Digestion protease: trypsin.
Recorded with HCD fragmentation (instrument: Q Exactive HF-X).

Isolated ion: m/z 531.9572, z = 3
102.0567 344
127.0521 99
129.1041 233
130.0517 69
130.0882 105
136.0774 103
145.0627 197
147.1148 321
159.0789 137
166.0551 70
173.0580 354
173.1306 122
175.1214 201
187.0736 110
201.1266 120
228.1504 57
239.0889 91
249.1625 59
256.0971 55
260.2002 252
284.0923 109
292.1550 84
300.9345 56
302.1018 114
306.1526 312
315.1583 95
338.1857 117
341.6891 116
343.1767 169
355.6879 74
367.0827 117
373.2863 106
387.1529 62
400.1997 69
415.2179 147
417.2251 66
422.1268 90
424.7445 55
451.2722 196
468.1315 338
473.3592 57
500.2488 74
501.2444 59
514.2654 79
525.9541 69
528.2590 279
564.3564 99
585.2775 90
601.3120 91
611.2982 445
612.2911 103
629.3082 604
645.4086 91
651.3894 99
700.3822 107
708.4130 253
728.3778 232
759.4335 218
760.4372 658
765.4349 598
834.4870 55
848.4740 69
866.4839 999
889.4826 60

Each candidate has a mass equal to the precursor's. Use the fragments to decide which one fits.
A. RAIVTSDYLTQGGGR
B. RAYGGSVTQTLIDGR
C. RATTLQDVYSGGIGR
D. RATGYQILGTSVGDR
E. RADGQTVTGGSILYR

E, namely RADGQTVTGGSILYR. Number of matched b and y ions: 1 for A, 1 for B, 1 for C, 1 for D and 15 for E.

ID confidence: confident, 99%
Peak assignments: 175.1214 is y1, 338.1857 is y2, 451.2722 is y3, 564.3564 is y4, 651.3894 is y5, 708.4130 is y6, 765.4349 is y7, 866.4839 is y8, 228.1504 is b2, 343.1767 is b3, 400.1997 is b4, 528.2590 is b5, 629.3082 is b6, 315.1583 is b6 2+, 728.3778 is b7, 415.2179 is b8 2+, 848.4740 is y8-H2O, 424.7445 is y8-H2O 2+, 611.2982 is b6-H2O, 306.1526 is b6-H2O 2+, 355.6879 is b7-H2O 2+, 601.3120 is a6, 700.3822 is a7, 525.9541 is prec-H2O 3+, 127.0521 is int. GS-H2O, 145.0627 is int. GS, 159.0789 is int. TG, 173.0580 is int. DG, 173.1306 is int. TV-CO, 187.0736 is int. AD, 201.1266 is int. TV, 136.0774 is imm Y